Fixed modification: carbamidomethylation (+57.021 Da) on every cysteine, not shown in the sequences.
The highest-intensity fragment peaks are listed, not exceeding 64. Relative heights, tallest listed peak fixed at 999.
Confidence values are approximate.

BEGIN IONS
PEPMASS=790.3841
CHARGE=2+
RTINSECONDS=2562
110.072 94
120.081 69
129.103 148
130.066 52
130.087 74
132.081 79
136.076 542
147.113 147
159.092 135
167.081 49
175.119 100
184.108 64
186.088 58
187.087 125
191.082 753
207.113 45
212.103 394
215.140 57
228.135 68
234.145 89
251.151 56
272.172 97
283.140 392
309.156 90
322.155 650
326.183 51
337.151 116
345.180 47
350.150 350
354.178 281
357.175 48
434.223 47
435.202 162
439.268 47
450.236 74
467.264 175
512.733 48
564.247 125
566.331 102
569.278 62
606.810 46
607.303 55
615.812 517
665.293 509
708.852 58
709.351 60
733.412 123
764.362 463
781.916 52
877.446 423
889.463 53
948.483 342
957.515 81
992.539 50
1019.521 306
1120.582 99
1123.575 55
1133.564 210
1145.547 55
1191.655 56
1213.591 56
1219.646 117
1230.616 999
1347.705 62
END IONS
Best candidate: YWPNAALVTECQK
Estimated probability: 99%
Not ruled out: n/a
PTMs: only the fixed ones; Molecular formula: C71H106N18O21S; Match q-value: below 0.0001; Organism: Photorhabdus laumondii; Precursor neutral mass: 1578.754 Da; Stretches of unproven order: C11-Q12
Peaks accounted for: y11 1230.616; a2 322.155; imm(Y) 136.076; y11^2 615.812; y5 665.293; y6 764.362; y7 877.446; internal PN 212.103; internal PNA 283.140; b2 350.150; y8 948.483; y9 1019.521; internal PNAA 354.178; y10 1133.564; internal PNAAL 467.264; y3 435.202; y1-H2O 129.103; y1 147.113; imm(W) 159.092; y4 564.247; internal PNAALV 566.331; y1-NH3 130.087; internal PN-CO 184.108; y12^2 M+1 709.351; y12^2 708.852; internal NA 186.088; y11-NH3 1213.591; y11-NH3^2 607.303; y11-H2O^2 606.810

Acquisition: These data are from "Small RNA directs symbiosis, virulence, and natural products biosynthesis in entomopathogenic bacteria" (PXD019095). The specimen is from Photorhabdus laumondii. Protease used: trypsin. Data acquired on Q Exactive.